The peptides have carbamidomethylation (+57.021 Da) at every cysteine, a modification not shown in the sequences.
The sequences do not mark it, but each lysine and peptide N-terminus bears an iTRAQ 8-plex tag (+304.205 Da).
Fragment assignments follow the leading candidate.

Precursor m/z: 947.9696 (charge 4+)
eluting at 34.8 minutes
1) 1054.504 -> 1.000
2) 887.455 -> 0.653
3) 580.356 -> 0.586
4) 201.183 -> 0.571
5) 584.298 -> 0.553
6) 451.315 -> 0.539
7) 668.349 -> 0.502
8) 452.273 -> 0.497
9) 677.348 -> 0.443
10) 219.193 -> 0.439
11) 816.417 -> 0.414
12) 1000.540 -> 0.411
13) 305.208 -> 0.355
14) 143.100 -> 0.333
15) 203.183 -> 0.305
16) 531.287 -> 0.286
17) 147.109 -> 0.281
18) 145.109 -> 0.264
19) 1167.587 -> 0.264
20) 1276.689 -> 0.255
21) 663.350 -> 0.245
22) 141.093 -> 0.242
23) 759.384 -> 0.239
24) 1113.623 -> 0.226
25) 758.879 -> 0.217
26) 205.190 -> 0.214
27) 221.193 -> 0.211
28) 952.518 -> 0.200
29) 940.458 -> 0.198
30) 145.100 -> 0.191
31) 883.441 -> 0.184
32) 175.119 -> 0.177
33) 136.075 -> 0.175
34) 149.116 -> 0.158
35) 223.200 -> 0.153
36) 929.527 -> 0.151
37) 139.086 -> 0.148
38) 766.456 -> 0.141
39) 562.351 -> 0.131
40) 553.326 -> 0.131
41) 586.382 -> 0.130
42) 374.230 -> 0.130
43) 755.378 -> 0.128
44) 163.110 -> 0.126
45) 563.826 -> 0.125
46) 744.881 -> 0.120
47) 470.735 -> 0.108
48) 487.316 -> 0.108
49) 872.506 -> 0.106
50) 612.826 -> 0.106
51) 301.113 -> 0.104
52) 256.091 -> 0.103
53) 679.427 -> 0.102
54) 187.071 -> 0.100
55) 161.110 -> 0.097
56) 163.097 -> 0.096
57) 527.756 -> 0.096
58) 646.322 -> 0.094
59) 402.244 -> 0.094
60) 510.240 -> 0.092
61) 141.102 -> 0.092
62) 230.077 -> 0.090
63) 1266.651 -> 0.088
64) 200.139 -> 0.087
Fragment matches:
- 1054.50: b7
- 580.36: y2
- 451.32: y1
- 668.35: b3
- 452.27: b1
- 305.21: intact tag
- 1167.59: b8
- 663.35: y9-H2O²⁺
- 952.52: y6
- 940.46: b6
- 883.44: b5
- 136.08: Imm-Y
- 766.46: y4
- 562.35: y2-H2O
- 553.33: b2
- 755.38: b4
- 679.43: y3
- 1266.65: b9
Best match: FTDSQGNIVADN(+0.98)LSEDNYRDYIGESVEK with an M+1 precursor 0.50; FTDSQGNIVADNLSEDN(+0.98)YRDYIGESVEK with an M+1 precursor 0.35
Species: Microcystis aeruginosa
Precursor neutral mass: 3787.849 Da (M+1 peak)

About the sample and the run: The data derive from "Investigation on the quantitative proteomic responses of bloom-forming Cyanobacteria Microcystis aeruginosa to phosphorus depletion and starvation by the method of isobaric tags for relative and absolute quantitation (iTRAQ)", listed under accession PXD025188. Material from Microcystis aeruginosa was analysed. Conditions of this sample: strain: FACHB-905; material: cells; medium: BG-11 with varied phosphorus; time: 7 days; mixed conditions: phosphorus 5.4 mg/L (2 replicates), 0.054 mg/L (3 replicates), 0 mg/L (3 replicates); fraction: SCX fraction 9. Proteolysis was carried out with trypsin. Recorded with HCD fragmentation (instrument: Q Exactive HF).